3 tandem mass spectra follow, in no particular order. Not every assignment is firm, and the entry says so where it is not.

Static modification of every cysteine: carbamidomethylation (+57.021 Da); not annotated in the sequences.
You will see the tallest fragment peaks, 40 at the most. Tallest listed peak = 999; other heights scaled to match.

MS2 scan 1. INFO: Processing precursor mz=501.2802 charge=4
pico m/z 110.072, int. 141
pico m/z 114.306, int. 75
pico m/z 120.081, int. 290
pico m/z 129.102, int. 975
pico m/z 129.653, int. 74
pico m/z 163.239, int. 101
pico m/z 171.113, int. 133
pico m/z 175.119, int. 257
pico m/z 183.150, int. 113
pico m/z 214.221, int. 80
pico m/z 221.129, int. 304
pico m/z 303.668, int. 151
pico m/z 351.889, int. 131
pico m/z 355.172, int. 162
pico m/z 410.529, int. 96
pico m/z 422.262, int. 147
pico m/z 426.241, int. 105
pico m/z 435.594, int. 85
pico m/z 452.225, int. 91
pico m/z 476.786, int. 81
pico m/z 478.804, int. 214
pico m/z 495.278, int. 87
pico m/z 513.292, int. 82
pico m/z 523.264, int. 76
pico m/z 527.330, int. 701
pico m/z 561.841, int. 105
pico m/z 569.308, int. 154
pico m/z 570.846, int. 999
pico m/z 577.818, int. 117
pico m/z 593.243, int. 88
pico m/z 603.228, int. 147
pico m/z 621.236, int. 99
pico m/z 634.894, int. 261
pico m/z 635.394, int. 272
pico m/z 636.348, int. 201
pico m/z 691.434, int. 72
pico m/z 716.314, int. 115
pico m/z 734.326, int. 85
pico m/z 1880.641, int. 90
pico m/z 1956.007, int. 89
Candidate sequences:
* ERS[+79.9663]PALKSPLQSVVVRR (99%)
Elemental formula: C83H149N28O27P | Protein: Thyroid hormone receptor-associated protein 3 (THRAP3, Q9Y2W1) | Organism: Homo sapiens
Peaks accounted for:
175.119,y_1
351.889,y_9³⁺
355.172,b_3-H3PO4
422.262,y_7²⁺
426.241,b_8-H3PO4²⁺
452.225,b_4-H3PO4
476.786,prec-H3PO4⁴⁺
478.804,y_8²⁺
523.264,b_5-H3PO4
527.330,y_9²⁺
561.841,y_10-H2O²⁺
570.846,y_10²⁺
593.243,a_5
603.228,b_5-H2O
621.236,b_5
634.894,y_11²⁺
635.394,y_11²⁺ isotope
636.348,b_6-H3PO4
691.434,y_12²⁺
716.314,b_6-H2O
734.326,b_6

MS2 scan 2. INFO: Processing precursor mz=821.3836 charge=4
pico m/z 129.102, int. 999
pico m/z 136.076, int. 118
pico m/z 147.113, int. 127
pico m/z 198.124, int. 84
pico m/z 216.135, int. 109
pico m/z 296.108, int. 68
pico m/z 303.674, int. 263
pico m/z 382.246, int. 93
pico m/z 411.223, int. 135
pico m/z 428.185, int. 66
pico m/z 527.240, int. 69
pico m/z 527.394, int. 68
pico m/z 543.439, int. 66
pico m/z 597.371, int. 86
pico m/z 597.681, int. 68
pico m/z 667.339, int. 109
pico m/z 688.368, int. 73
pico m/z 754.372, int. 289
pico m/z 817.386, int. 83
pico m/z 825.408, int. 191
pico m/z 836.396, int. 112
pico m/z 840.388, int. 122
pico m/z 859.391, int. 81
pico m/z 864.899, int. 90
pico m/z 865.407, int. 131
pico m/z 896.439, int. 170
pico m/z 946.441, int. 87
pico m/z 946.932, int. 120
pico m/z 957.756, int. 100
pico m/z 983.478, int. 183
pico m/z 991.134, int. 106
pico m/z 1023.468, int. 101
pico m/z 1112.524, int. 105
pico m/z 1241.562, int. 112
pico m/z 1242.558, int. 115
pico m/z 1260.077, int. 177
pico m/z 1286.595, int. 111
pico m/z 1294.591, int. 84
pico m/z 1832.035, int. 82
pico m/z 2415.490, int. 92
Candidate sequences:
* KSPVGKS[+79.9663]PPSTGSTYGSSQKEESAASGGAAYTK (80%)
Peaks accounted for:
129.102,y_1-H2O
136.076,imm. Y
147.113,y_1
198.124,b_2-H2O
216.135,b_2
382.246,int(PVGK)
411.223,y_3
527.240,int(PPSTGS)
597.371,b_6
667.339,y_7
754.372,y_8
825.408,y_9
836.396,y_17²⁺
840.388,y_26³⁺
864.899,y_18²⁺
865.407,y_18²⁺ isotope
896.439,y_10
946.441,y_19²⁺
946.932,y_19²⁺ isotope
957.756,y_29³⁺
983.478,y_11
1112.524,y_12
1241.562,y_13
1242.558,y_13 isotope
1260.077,y_26²⁺
1294.591,y_27-H3PO4²⁺

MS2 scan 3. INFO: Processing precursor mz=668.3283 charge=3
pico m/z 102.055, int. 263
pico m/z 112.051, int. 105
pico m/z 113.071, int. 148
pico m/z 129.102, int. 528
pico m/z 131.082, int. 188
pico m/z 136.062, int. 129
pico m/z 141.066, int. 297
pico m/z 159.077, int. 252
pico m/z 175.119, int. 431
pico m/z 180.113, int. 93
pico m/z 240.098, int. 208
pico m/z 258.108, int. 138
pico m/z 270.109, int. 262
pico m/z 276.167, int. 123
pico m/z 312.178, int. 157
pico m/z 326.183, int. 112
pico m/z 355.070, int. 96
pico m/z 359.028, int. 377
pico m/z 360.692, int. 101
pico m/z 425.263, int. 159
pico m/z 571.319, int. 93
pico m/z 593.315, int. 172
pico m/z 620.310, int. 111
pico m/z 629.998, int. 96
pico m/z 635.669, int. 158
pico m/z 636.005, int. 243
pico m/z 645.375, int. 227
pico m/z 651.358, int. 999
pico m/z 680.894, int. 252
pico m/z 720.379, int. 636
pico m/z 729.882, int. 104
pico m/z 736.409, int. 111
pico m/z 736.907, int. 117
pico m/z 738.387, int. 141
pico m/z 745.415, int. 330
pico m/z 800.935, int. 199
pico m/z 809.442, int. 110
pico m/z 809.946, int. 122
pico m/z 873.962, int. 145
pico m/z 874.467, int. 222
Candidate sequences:
* GTEQEAAKNKKS[+79.9663]PEIHR (99%)
Elemental formula: C80H136N27O31P | Protein: Thyroid hormone receptor-associated protein 3 (THRAP3, Q9Y2W1) | Organism: Homo sapiens
Peaks accounted for:
102.055,imm. E
131.082,a_2
141.066,b_2-H2O
159.077,b_2
175.119,y_1
240.098,int(EQ-H2O)
258.108,int(EQ)
270.109,b_3-H2O
312.178,y_2
326.183,y_5²⁺
360.692,y_6-H3PO4²⁺
425.263,y_3
593.315,b_11²⁺
635.669,prec-H3PO4³⁺
636.005,prec-H3PO4³⁺ isotope
645.375,y_11-H3PO4²⁺
651.358,y_5
680.894,y_12-H3PO4²⁺
720.379,y_6-H3PO4
729.882,y_12²⁺
745.415,y_13-H3PO4²⁺
809.442,y_14-H3PO4²⁺
809.946,y_14-H3PO4²⁺ isotope
873.962,y_15-H3PO4²⁺
874.467,y_15-H3PO4²⁺ isotope

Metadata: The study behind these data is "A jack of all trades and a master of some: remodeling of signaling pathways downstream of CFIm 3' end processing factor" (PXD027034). The sample was sourced from Homo sapiens. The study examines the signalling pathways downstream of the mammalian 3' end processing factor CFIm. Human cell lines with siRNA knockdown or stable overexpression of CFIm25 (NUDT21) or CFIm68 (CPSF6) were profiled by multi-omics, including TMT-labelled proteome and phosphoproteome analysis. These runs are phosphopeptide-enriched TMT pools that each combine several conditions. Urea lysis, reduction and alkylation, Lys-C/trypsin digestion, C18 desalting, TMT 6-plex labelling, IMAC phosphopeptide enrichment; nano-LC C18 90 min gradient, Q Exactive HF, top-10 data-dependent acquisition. Acquisition was done on Q Exactive HF.